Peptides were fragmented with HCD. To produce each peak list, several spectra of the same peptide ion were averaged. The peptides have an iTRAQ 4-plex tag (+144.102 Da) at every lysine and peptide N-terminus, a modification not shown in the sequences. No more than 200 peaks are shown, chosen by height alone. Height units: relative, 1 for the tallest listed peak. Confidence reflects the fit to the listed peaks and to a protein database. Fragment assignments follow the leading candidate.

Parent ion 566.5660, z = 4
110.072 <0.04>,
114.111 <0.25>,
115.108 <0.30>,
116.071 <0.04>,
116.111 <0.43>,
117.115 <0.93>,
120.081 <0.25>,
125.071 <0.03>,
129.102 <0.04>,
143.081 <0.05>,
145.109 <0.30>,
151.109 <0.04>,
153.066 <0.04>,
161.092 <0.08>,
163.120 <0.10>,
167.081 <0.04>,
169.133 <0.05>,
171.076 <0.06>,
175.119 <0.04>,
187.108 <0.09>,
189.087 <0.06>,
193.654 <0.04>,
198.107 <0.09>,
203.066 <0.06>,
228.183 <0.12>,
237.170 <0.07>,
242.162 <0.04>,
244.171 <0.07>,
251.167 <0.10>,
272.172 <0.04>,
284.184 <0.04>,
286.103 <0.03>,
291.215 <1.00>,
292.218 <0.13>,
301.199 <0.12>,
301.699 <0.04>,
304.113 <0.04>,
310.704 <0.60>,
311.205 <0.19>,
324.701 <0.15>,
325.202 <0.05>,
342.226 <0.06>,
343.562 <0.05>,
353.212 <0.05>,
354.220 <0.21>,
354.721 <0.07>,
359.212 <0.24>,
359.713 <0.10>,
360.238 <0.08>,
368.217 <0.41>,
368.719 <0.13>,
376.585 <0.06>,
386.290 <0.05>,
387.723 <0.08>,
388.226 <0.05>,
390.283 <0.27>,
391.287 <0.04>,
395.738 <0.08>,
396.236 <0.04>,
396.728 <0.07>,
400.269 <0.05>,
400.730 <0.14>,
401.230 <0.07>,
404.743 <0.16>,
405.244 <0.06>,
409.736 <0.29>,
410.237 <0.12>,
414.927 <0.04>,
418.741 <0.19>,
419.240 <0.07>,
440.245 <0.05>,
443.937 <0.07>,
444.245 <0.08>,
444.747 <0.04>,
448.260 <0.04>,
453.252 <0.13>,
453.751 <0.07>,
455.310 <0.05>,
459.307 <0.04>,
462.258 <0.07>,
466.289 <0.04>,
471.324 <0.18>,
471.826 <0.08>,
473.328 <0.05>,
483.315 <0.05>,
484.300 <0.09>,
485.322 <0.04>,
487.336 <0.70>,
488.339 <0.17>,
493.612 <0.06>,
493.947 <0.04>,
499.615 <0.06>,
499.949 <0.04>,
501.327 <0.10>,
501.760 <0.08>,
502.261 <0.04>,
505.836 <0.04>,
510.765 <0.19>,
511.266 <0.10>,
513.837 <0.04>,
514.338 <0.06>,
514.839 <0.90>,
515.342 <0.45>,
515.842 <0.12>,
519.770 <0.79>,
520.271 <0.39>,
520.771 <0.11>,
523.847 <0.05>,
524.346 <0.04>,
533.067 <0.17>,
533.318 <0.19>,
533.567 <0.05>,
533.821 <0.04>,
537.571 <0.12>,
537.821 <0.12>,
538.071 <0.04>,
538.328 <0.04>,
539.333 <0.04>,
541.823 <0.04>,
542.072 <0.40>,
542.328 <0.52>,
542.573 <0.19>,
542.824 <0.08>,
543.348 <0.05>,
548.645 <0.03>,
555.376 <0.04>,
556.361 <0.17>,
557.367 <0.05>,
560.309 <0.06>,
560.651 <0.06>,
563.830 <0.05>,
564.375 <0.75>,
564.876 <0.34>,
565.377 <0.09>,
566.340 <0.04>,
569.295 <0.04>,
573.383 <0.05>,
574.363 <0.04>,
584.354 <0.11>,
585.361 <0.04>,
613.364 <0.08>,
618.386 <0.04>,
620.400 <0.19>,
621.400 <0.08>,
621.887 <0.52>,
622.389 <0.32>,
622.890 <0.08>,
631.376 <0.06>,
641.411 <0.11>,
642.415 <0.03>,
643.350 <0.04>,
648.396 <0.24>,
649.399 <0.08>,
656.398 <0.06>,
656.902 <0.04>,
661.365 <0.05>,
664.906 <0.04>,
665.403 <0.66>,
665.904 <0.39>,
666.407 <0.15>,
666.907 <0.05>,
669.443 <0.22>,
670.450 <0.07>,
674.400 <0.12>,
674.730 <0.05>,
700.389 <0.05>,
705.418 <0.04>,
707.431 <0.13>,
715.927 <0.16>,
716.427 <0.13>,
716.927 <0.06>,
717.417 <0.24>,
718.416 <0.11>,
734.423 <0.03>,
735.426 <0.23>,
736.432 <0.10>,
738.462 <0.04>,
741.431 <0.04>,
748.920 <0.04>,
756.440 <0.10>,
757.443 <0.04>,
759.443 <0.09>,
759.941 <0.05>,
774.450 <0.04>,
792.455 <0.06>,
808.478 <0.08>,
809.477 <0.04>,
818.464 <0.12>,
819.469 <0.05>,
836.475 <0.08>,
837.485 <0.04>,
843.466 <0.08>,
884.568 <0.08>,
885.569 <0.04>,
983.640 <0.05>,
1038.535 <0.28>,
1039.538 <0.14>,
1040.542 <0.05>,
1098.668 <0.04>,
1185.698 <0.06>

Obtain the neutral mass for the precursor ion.
Neutral mass: 2262.235 Da; formula: (m/z − 1.00728) × 4.

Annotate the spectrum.
| m/z | ion |
|---|---|
| 114.11 | tag reporter |
| 115.11 | tag reporter |
| 116.11 | tag reporter |
| 117.12 | tag reporter |
| 120.08 | immonium F |
| 145.11 | cleaved tag |
| 151.11 | b1²⁺ |
| 161.09 | internal-ST-CO |
| 171.08 | internal-ST-H2O |
| 187.11 | internal-VS |
| 189.09 | internal-ST |
| 203.07 | internal-SD |
| 242.16 | b3-H2O²⁺ |
| 244.17 | y3²⁺ |
| 251.17 | b3²⁺ |
| 286.10 | internal-TSD-H2O |
| 291.22 | y1 |
| 292.22 | y1+i |
| 304.11 | internal-TSD |
| 324.70 | b4²⁺ |
| 325.20 | b4²⁺+i |
| 342.23 | internal-SK-H2O |
| 359.21 | b5-H2O²⁺ |
| 359.71 | b5-H2O²⁺+i |
| 360.24 | internal-SK |
| 368.22 | b5²⁺ |
| 368.72 | b5²⁺+i |
| 386.29 | internal-KL |
| 390.28 | y2 |
| 391.29 | y2+i |
| 409.74 | b6-H2O²⁺ |
| 410.24 | b6-H2O²⁺+i |
| 418.74 | b6²⁺ |
| 419.24 | b6²⁺+i |
| 453.25 | b7-H2O²⁺ |
| 453.75 | b7-H2O²⁺+i |
| 459.31 | internal-VSK |
| 462.26 | b7²⁺ |
| 471.32 | y6-H3PO4²⁺ |
| 471.83 | y6-H3PO4²⁺+i |
| 473.33 | a3 |
| 483.32 | b3-H2O |
| 484.30 | b3-NH3 |
| 487.34 | y3 |
| 488.34 | y3+i |
| 499.62 | b11³⁺ |
| 499.95 | b11³⁺+i |
| 501.33 | b3 |
| 510.77 | b8-H2O²⁺ |
| 511.27 | b8-H2O²⁺+i |
| 514.84 | y7-H3PO4²⁺ |
| 515.34 | y7-H3PO4²⁺+i |
| 515.84 | y7-H3PO4²⁺+2i |
| 519.77 | b8²⁺ |
| 520.27 | b8²⁺+i |
| 520.77 | b8²⁺+2i |
| 542.07 | parent-H3PO4⁴⁺ |
| 542.33 | parent-H3PO4⁴⁺+i |
| 542.57 | parent-H3PO4⁴⁺+2i |
| 542.82 | parent-H3PO4⁴⁺+3i |
| 556.36 | y4-H3PO4 |
| 557.37 | y4-H3PO4+i |
| 563.83 | y7²⁺ |
| 564.38 | y8-H3PO4²⁺ |
| 564.88 | y8-H3PO4²⁺+i |
| 565.38 | y8-H3PO4²⁺+2i |
| 613.36 | y8²⁺ |
| 620.40 | a4 |
| 621.40 | a4+i |
| 621.89 | y9-H3PO4²⁺ |
| 622.39 | y9-H3PO4²⁺+i |
| 622.89 | y9-H3PO4²⁺+2i |
| 648.40 | b4 |
| 649.40 | b4+i |
| 665.40 | y10-H3PO4²⁺ |
| 665.90 | y10-H3PO4²⁺+i |
| 666.41 | y10-H3PO4²⁺+2i |
| 666.91 | y10-H3PO4²⁺+3i |
| 669.44 | y5-H3PO4 |
| 670.45 | y5-H3PO4+i |
| 707.43 | a5 |
| 715.93 | y11-H3PO4²⁺ |
| 716.43 | y11-H3PO4²⁺+i |
| 716.93 | y11-H3PO4²⁺+2i |
| 717.42 | b5-H2O |
| 718.42 | b5-H2O+i |
| 735.43 | b5 |
| 736.43 | b5+i |
| 748.92 | b11²⁺ |
| 759.44 | y12-H3PO4²⁺ |
| 759.94 | y12-H3PO4²⁺+i |
| 808.48 | a6 |
| 809.48 | a6+i |
| 818.46 | b6-H2O |
| 819.47 | b6-H2O+i |
| 836.48 | b6 |
| 837.49 | b6+i |
| 1038.54 | b8 |
| 1039.54 | b8+i |
| 1040.54 | b8+2i |

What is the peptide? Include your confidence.
1. RISFSTSDVSKLS(ph)PVK	99%

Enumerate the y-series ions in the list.
y1, y2, y3, y7 and y8.

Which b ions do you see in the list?
b1, b3, b4, b5, b6, b7, b8 and b11.

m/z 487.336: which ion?
Identity of m/z 487.336: y3 - the last 3 residues (PVK), charge 1+.